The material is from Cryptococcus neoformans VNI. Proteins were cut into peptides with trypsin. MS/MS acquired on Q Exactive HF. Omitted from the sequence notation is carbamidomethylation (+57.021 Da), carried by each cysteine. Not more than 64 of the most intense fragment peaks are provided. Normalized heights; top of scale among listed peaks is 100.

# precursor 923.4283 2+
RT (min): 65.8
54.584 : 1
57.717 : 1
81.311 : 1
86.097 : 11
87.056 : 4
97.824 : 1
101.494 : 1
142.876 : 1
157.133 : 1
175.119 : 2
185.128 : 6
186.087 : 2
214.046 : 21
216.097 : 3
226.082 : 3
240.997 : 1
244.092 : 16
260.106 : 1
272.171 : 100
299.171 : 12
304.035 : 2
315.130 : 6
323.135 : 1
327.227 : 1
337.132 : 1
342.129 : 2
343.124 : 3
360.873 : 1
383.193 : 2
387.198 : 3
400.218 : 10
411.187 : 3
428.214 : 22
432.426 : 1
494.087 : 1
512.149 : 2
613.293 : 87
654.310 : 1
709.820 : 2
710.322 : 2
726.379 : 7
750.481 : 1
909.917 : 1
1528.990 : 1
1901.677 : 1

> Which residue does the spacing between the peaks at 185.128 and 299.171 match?
The difference is 114.043, which corresponds to asparagine (N), residue mass 114.043.

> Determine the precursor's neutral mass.
With 1.00728 as the proton mass, (m/z − 1.00728) × 2 = 1844.842 Da.

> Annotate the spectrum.
y1 (175.12), y2 (272.17), y3 (387.20), y5 (613.29), y6 (726.38), y12(2+) (709.82), b2 (185.13), b3 (299.17), b4 (428.21), b6 (654.31), b4-17 (411.19), a2 (157.13), a4 (400.22), int. AN (186.09), int. NE-28 (216.10), int. NE-18 (226.08), int. NE (244.09), int. ANE (315.13), int. PED (342.13), immonium L/I (86.10), immonium N (87.06), y12(2+) 13C (710.32)

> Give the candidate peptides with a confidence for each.
IANEPEDSTYIPEDPR, firm